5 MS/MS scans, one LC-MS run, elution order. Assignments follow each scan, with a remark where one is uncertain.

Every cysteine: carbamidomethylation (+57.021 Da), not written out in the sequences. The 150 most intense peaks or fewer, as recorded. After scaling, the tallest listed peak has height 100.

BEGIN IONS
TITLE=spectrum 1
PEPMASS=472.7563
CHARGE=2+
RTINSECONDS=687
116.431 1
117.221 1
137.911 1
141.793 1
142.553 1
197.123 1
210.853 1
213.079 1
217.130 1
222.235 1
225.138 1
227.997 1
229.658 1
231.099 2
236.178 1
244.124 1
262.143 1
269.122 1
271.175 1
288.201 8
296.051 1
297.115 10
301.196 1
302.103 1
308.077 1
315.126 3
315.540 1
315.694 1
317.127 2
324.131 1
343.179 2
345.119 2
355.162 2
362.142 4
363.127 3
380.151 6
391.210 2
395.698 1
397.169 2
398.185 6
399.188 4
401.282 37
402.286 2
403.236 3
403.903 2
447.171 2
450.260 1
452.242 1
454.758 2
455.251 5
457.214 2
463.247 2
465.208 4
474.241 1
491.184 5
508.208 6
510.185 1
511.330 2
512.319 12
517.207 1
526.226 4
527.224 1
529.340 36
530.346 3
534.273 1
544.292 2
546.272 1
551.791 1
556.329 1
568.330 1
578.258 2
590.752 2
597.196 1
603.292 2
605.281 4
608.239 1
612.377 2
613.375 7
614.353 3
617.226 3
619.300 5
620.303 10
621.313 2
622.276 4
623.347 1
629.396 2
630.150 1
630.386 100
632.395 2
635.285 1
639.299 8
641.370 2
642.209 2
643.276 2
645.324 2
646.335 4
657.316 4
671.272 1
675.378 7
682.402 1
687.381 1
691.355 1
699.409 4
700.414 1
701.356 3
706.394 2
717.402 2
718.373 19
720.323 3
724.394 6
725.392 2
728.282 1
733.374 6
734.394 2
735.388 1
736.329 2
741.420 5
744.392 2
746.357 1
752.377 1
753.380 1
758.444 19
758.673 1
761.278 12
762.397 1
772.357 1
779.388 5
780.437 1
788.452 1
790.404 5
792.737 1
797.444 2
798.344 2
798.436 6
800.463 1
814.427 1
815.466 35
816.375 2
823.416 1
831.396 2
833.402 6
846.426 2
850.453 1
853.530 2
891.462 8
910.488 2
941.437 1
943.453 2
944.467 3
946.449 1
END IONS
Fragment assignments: 288.201 y2 +IR; 401.282 y3 +L; 529.340 y4 +Q; 630.386 y5 +T; 315.694 y5^2+; 758.444 y6 +Q; 815.466 y7 +G; 315.126 b3 +EGQ; 657.316 b6 +TQL; 271.175 y2-NH3; 511.330 y4-H2O; 512.319 y4-NH3; 612.377 y5-H2O; 741.420 y6-NH3; 798.436 y7-NH3; 297.115 b3-H2O; 526.226 b5-H2O; 639.299 b6-H2O; 752.377 b7-H2O; 402.286 y3 iso1; 530.346 y4 iso1; 753.380 b7-H2O iso1
Leading candidate: EGQTQLIR (prob. 0.98)
Molecular formula: C39H69N13O14
Error: -11.3 ppm
Order taken from the database: I7-R8

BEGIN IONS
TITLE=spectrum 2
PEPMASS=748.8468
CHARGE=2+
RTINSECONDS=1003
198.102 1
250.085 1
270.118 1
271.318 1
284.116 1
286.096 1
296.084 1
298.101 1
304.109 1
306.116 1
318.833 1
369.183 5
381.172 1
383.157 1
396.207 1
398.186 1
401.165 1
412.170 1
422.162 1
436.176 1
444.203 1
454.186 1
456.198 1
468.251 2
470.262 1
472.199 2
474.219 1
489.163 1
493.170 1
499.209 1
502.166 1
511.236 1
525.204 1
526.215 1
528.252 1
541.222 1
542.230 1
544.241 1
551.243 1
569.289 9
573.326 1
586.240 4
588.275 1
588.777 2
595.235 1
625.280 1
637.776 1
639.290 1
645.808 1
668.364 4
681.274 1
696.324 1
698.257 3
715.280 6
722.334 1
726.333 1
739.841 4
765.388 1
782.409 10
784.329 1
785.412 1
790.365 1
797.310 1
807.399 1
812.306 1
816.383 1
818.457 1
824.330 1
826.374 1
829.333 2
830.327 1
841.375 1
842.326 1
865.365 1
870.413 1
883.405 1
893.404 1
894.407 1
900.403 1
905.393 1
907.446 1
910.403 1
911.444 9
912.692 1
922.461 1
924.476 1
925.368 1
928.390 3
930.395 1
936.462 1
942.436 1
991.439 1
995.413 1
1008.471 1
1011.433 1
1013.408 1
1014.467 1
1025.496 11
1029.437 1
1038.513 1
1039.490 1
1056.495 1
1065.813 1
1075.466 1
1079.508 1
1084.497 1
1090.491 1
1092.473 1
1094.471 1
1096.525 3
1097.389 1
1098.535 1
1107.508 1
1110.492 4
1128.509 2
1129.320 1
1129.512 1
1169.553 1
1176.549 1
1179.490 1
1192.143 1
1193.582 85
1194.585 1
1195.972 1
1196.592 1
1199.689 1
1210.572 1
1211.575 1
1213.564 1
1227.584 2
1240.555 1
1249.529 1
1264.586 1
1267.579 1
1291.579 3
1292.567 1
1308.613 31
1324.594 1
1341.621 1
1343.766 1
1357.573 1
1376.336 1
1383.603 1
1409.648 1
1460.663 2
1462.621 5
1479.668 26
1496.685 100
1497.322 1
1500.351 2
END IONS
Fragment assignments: none made
Leading candidate: unassigned

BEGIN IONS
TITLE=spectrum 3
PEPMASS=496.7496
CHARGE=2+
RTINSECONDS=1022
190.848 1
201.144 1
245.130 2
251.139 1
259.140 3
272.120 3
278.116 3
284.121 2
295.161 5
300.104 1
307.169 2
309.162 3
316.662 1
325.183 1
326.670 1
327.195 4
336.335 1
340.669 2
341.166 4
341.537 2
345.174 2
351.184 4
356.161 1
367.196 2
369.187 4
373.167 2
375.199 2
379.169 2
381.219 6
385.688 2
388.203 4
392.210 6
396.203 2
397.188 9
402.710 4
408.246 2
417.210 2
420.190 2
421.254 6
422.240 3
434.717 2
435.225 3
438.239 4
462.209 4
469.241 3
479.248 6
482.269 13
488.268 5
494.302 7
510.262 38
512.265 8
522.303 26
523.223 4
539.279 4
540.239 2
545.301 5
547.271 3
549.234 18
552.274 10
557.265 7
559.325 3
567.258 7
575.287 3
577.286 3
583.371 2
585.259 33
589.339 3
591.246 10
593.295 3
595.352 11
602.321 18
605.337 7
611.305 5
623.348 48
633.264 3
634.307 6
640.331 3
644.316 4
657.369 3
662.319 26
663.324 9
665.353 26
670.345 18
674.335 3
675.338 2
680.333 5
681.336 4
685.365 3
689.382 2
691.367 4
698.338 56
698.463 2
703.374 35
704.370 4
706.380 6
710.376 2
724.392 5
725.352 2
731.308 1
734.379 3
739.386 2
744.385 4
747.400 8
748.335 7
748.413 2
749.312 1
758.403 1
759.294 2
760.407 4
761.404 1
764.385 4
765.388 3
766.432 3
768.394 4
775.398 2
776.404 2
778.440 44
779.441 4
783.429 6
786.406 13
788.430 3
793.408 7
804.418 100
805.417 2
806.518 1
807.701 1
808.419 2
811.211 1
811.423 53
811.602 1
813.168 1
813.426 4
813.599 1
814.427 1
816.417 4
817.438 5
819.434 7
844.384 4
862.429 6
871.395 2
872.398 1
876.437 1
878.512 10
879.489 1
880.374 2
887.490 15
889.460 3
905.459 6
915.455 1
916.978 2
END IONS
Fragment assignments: none made
Leading candidate: unassigned

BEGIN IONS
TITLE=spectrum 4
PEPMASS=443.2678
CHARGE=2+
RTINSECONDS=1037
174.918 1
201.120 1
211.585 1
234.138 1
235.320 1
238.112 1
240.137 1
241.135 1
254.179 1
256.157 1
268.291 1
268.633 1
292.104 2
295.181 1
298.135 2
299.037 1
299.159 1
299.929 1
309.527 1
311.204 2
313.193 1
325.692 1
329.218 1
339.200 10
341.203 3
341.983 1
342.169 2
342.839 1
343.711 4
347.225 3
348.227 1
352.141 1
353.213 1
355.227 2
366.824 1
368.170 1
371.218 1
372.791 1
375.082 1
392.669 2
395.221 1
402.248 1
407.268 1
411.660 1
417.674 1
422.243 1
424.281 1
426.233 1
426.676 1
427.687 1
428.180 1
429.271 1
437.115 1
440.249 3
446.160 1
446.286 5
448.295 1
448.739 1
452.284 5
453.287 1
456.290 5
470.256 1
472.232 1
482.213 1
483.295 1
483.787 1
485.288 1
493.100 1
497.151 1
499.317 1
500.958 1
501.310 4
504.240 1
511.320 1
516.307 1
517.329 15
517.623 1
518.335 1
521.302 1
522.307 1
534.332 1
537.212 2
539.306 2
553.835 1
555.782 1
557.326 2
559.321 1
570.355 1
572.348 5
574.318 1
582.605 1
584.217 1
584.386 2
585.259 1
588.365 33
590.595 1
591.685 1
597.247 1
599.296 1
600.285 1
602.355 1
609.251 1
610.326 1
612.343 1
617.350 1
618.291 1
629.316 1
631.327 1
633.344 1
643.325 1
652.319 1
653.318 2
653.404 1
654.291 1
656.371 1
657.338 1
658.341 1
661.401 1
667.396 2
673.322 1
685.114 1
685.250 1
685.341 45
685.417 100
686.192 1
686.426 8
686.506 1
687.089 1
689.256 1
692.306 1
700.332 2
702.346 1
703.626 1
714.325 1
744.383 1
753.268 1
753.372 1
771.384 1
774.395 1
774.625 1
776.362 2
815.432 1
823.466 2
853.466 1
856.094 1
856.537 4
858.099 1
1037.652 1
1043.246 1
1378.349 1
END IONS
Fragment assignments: 347.225 y3 +ISK; 517.329 y5 +AV; 588.365 y6 +A; 685.417 y7 +P; 201.120 b2 +SI; 440.249 b5 +PAA; 329.218 y3-H2O; 429.271 y4-NH3; 499.317 y5-H2O; 570.355 y6-H2O; 521.302 b6-H2O; 339.200 int PAAV; 353.213 int IPAA; 452.284 int PAAVI; 348.227 y3 iso1; 453.287 int PAAVI iso1; 518.335 y5 iso1; 522.307 b6-H2O iso1; 686.426 y7 iso1
Leading candidate: SIPAAVISK (prob. 0.95)
Molecular formula: C40H72N10O12
Error: -13.6 ppm
Order taken from the database: S1-I2, I7-K9

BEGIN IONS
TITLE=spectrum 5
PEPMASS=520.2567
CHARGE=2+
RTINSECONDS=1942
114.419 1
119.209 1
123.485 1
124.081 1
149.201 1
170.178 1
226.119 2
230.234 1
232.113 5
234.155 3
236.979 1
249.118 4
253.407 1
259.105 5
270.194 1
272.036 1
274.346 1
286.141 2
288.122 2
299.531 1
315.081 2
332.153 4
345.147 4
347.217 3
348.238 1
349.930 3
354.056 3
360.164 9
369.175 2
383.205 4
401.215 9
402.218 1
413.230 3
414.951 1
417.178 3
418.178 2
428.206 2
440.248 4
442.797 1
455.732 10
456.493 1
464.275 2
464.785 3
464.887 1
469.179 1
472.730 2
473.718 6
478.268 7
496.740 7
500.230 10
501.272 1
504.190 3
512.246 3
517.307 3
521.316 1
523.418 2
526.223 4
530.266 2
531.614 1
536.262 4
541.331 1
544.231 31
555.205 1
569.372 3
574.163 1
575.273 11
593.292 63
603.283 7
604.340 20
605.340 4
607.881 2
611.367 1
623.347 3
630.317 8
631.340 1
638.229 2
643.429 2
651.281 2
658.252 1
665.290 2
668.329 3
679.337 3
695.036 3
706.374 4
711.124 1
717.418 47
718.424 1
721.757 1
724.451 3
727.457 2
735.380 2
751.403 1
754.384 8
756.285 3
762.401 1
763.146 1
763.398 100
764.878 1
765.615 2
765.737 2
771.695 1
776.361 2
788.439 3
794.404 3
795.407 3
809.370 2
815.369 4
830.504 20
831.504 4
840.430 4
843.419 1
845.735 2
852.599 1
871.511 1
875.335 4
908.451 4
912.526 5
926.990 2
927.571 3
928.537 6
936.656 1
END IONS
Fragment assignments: 478.268 y4; 593.292 y5 +D; 706.374 y6 +I; 763.398 y7 +G; 455.732 y8^2+ +F; 575.273 y5-H2O; 259.105 b2-H2O; 544.231 b5-H2O; 249.118 a2; 417.178 int GIDM; 418.178 int GIDM iso1
Leading candidate: EFGIDMLSK (prob. 0.90)
Molecular formula: C46H74N10O15S
Error: -6.5 ppm
Order taken from the database: M6-K9
Looks chimeric with: LPILSSLAAR [z=2] - 517.307 y5; 604.340 y6; 717.418 y7; 724.451 b7; 830.504 y8

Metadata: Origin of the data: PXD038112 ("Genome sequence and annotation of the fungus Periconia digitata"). Organism: Periconia digitata. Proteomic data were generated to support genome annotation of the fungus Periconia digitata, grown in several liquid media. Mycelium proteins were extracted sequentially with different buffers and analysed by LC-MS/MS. Digest: trypsin. MS instrument: timsTOF Pro.